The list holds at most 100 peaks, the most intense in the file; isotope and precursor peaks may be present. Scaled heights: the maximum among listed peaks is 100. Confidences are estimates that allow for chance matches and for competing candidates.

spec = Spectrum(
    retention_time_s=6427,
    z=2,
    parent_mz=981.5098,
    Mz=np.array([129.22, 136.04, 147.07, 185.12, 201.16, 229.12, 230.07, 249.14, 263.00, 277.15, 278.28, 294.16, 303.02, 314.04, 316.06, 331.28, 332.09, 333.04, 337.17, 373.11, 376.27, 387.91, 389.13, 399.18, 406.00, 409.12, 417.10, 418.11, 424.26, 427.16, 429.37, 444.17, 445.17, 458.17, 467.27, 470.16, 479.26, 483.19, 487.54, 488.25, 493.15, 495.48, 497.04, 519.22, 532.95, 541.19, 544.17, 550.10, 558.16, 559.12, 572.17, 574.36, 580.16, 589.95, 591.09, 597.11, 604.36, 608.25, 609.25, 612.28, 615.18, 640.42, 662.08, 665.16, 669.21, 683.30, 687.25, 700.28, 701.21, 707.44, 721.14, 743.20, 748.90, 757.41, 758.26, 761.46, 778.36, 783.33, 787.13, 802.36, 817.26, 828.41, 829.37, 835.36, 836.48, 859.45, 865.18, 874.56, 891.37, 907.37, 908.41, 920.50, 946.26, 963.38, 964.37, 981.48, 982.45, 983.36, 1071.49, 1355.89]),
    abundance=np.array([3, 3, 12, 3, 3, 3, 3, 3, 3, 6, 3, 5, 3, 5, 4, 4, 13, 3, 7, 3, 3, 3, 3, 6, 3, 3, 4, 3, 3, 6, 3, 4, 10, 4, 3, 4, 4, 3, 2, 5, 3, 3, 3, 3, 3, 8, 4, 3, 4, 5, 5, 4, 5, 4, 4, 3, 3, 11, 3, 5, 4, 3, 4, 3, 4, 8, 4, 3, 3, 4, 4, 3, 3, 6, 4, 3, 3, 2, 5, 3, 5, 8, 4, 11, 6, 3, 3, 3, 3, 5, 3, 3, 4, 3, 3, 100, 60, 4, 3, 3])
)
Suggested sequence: ESDIYIVANEAGQQLALK
Estimated confidence: 0.99
Modifications: none | Molecular formula: C86H140N22O30 | Theoretical neutral mass: 1961.0106 Da | Precursor error: -2.8 ppm | Bond coverage: 11 of 17 | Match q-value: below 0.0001 | Protein: Serine/threonine-protein kinase RIO2 (Riok2, Q9CQS5) | Protein positions: 106-123 | Taxon: Mus musculus | Measured neutral mass: 1961.005 Da | Stretches of unproven order: E1-D3, I6-A8, A16-L17
Matched peaks:
* 147.07 = y1
* 331.28 = y3
* 444.17 = y4
* 700.28 = y6
* 757.41 = y7
* 828.41 = y8
* 479.26 = y9++
* 1071.49 = y10
* 332.09 = b3
* 445.17 = b4
* 608.25 = b5
* 891.37 = b8
* 314.04 = b3-H2O
* 427.16 = b4-H2O
* 802.36 = b7-H2O
* 417.10 = a4
* 136.04 = immonium Y
* 609.25 = b5 isotope
* 758.26 = y7 isotope
* 829.37 = y8 isotope

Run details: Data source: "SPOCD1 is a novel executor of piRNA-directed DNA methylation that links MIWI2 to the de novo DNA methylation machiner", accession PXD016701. The sample is from Mus musculus. The sample: material: foetal testis; time: embryonic day 16.5; genotype: wild type; treatment: benzonase; extract: anti-HA immunoprecipitation. Protease for the digest: trypsin. Instrument = Orbitrap Fusion Lumos; fragmentation = HCD. Expect fragment mass errors of up to 0.5 m/z.